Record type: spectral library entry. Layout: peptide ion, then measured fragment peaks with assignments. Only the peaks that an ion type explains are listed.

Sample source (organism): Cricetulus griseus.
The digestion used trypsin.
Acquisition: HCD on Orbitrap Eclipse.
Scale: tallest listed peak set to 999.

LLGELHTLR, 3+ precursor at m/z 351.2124
110.071, 697 (imm H)
175.118, 767 (y1)
199.180, 807 (a2)
227.175, 230 (b2)
254.653, 253 (y4-H2O++)
263.658, 683 (y4++)
288.202, 168 (y2)
300.155, 216 (int(LGE))
311.194, 143 (y5-H2O++)
320.199, 530 (y5++)
389.248, 648 (y3)
404.225, 240 (y7-H2O++)
469.773, 372 (y8++)
526.308, 999 (y4)
639.385, 350 (y5)
825.456, 270 (y7)
Reliability: very high

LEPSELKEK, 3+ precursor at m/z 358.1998
129.102, 999 (y1-H2O)
130.087, 259 (y1-NH3)
147.112, 462 (y1)
215.138, 725 (a2)
243.134, 209 (b2)
258.145, 103 (y2-H2O)
276.156, 89 (y2)
404.248, 95 (y3)
415.735, 739 (y7++)
458.259, 97 (int(SELK))
471.248, 133 (y8-H2O++)
646.380, 115 (y5)
715.398, 97 (y6-H2O)
733.410, 432 (y6)
Reliability: very high

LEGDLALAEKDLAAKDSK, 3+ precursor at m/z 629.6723
215.139, 576 (a2)
234.145, 205 (y2)
243.133, 358 (b2)
286.140, 49 (int(GDL))
300.154, 43 (b3)
302.098, 34 (int(EGD))
349.172, 61 (y3)
357.176, 70 (int(GDLA))
415.184, 56 (b4)
477.263, 42 (y4)
548.301, 62 (y5)
588.315, 67 (y11++)
619.342, 66 (y6)
644.853, 68 (y12++)
645.359, 75 (y12++ 13C)
680.379, 138 (y13++)
732.426, 59 (y7)
736.919, 127 (y14++)
794.429, 40 (y15++)
813.941, 81 (y16-H2O++)
822.941, 999 (y16++)
827.445, 55 (b16++)
847.450, 81 (y8)
878.459, 143 (y17-H2O++)
887.465, 395 (y17++)
887.964, 496 (y17++ 13C)
975.542, 55 (y9)
1104.585, 86 (y10)
1175.623, 113 (y11)
1288.705, 65 (y12)
Reliability: very high